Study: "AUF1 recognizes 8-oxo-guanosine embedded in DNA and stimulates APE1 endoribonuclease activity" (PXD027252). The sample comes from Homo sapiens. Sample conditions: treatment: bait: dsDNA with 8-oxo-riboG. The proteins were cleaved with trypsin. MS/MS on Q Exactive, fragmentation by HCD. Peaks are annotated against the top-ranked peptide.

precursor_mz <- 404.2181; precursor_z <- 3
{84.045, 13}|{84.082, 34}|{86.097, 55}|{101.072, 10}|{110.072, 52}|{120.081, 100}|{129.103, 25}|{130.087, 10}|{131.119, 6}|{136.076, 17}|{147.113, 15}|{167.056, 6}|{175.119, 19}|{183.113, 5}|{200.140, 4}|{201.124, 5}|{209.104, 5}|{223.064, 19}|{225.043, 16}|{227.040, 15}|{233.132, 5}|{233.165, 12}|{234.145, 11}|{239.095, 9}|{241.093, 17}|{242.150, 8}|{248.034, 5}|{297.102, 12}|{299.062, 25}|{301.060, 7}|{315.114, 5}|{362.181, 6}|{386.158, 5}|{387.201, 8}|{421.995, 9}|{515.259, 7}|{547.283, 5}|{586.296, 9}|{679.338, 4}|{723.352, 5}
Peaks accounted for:
ion	m/z
y1	147.113
y5	515.259
y6	586.296
y7	723.352
y7++	362.181
y1-H2O	129.103
y1-NH3	130.087
a2	233.165
int HA	209.104
int LQ	242.150
immonium Q-NH3	84.045
immonium K-NH3	84.082
immonium L/I	86.097
immonium Q	101.072
immonium H	110.072
immonium F	120.081
Peptide candidates:
#1 FLQVHASSGHK, 90%
Chemical formula: C54H83N17O15
Theoretical neutral mass: 1209.6255 Da
Error: +5.8 ppm
Matched intensity: 61%
Bonds covered: 4 of 10
Source protein: Protein pelota homolog (PELO, Q9BRX2)
Observed mass: 1209.632 Da